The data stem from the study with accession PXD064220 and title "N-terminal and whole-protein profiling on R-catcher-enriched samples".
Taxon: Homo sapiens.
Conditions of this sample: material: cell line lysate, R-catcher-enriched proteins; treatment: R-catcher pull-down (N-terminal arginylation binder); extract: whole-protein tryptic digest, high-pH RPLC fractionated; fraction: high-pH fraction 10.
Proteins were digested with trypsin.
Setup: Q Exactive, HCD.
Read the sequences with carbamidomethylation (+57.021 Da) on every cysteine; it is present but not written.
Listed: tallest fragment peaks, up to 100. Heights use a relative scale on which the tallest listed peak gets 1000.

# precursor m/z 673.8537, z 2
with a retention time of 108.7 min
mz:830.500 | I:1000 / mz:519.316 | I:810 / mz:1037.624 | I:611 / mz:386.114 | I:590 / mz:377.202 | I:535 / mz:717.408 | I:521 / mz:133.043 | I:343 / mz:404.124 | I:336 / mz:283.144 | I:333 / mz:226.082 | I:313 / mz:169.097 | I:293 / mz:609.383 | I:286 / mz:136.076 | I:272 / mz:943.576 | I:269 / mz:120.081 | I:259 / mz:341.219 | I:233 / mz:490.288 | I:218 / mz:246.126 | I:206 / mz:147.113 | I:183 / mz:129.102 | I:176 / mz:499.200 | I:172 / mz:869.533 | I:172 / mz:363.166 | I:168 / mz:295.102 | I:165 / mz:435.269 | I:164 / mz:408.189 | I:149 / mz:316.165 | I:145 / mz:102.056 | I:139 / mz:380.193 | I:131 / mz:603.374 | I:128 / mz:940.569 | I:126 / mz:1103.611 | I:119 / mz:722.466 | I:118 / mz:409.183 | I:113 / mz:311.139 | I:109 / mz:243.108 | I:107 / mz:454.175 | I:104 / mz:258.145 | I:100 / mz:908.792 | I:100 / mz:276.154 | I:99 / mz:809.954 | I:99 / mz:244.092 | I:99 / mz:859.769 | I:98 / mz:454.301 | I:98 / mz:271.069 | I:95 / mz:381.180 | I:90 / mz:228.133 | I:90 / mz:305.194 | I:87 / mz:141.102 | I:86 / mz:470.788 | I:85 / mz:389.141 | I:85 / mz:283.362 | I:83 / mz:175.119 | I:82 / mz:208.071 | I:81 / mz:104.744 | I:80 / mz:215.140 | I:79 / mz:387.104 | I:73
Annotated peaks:
- 102.056: a1+
- 129.102: y1-H2O+
- 133.043: imm C(cam)
- 147.113: y1+
- 215.140: internal LT
- 226.082: b2-H2O+
- 228.133: internal LN
- 244.092: b2+
- 258.145: y2-H2O+
- 276.154: y2+
- 341.219: internal ILN
- 377.202: y3+
- 386.114: b3-H2O+
- 387.104: b3-NH3+
- 404.124: b3+
- 454.301: internal ILNL
- 490.288: y4+
- 499.200: b4-H2O+
- 603.374: y5+
- 717.408: y6+
- 830.500: y7+
- 943.576: y8+
- 1103.611: y9+
Putative IDs:
- ENCILNLLTEK | 99%
PTMs: only the fixed ones
Chemical formula: C57H99N15O20S
Theoretical neutral mass: 1345.6912 Da
Precursor error: +1.3 ppm
Share of listed intensity explained: 50%
Bonds covered: 9 of 10
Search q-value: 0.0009
From protein: Nitric oxide-associated protein 1 (NOA1, Q8NC60)
Protein's organism: Homo sapiens
Order not shown by the fragments: E1-N2